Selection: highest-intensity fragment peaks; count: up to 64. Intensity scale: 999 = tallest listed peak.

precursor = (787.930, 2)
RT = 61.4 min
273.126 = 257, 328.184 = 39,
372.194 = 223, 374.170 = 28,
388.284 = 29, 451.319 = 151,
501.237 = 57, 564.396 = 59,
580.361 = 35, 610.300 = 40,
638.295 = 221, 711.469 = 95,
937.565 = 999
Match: (ac)-MVVEHPEFLK(tmtpro), probability 99%
Modifications: acetylation on the N-terminus and a TMTpro tag on K10 | Calculated monoisotopic mass: 1573.8499 Da | Intensity explained: 95% | Cleavages seen: 6 of 9
Fragment assignments:
273.126 = 257 = b2, 328.184 = 39 = int(VVE),
372.194 = 223 = b3, 374.170 = 28 = int(PEF),
388.284 = 29 = n/a, 451.319 = 151 = y1,
501.237 = 57 = b4, 564.396 = 59 = n/a,
580.361 = 35 = n/a, 610.300 = 40 = a5,
638.295 = 221 = b5, 711.469 = 95 = y3,
937.565 = 999 = y5

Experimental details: The sample was taken from Homo sapiens. Recorded for this sample: run type: fraction series; extract: whole proteome (no phospho-enrichment); tmt channels: vehicle (DMSO) or ALK inhibitor (AL1), monoculture or coculture with fibroblasts, 4 replicates each; fraction: 10. The digestion used trypsin. The spectra were recorded on Q Exactive.